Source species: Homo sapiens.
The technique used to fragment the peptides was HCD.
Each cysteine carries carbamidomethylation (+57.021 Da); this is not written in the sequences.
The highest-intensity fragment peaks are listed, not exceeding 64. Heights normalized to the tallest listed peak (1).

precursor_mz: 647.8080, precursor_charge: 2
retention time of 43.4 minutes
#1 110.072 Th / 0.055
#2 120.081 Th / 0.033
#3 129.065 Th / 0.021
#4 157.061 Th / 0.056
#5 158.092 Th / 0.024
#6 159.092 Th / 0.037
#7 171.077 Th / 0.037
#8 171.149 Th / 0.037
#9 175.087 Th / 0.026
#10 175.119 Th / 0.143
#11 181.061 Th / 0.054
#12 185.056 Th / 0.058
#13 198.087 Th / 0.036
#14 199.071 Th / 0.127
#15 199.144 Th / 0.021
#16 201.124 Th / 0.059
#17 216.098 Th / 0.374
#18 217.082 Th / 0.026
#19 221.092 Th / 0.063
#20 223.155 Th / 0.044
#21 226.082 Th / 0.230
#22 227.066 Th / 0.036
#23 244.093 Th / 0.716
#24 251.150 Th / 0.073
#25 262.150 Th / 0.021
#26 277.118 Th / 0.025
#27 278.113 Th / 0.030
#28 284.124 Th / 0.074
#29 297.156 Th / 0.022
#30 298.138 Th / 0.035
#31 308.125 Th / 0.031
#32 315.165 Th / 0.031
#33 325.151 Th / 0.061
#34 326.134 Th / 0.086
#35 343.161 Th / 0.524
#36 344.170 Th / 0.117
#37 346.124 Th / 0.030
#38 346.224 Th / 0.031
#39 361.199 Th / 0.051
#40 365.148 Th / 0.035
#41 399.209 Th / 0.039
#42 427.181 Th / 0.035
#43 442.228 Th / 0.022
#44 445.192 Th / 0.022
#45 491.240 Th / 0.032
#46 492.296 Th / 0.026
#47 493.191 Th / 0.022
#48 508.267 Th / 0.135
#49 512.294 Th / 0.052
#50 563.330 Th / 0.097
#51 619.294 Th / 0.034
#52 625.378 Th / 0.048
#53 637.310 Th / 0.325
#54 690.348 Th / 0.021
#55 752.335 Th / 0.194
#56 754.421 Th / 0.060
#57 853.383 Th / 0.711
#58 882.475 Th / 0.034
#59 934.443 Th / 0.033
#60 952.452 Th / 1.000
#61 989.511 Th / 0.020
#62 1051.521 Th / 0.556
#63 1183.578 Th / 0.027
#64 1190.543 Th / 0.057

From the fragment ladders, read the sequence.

Precursor record: m/z 647.8080 | charge 2+ | neutral mass 1293.601 Da.

y ions: C-terminus first, starting mass water plus a proton (19.018):
y1 175.119: +156.101 = R
y2 361.199: +186.080 = W
y3 508.267: +147.068 = F
y4 637.310: +129.043 = E
y5 752.335: +115.025 = D
y6 853.383: +101.048 = T
y7 952.452: +99.069 = V
y8 1051.521: +99.069 = V
Subtracting the last y ion from MH+: 243.09 = tentatively D + Q, or E + N, or G + W, order unknown

b-ion ladder, read starting at the N-terminus, from a single proton (1.007):
b2 244.093: +243.086 = tentatively D + Q, or E + N, or G + W, order unknown
b3 343.161: +99.068 = V
b4 442.228: +99.067 = V

That gives [gap 243.086]VVTDEFWR; these steps do not settle the rest.

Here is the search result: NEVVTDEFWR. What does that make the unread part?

243.086: NE, 243.086 by calculation
Peptide mass: 1293.599 Da (calculated).

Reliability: 99%
Peak labels:
952.452 → y7+
244.093 → b2+
853.383 → y6+
1051.521 → y8+
343.161 → b3+
216.098 → a2+
637.310 → y4+
226.082 → b2-H2O+
752.335 → y5+
175.119 → y1+
508.267 → y3+
199.071 → TD-H2O internal
344.170 → y2-NH3+
326.134 → b3-NH3+
325.151 → b3-H2O+
201.124 → VT internal
361.199 → y2+
159.092 → immonium W
171.149 → VV-CO internal
227.066 → b2-NH3+
619.294 → y4-H2O+
120.081 → immonium F
934.443 → y7-H2O+
491.240 → y3-NH3+
315.165 → a3+
346.124 → TDE internal
217.082 → TD internal
277.118 → EF internal
158.092 → y1-NH3+
445.192 → VTDE internal
442.228 → b4+
493.191 → TDEF internal
199.144 → VV internal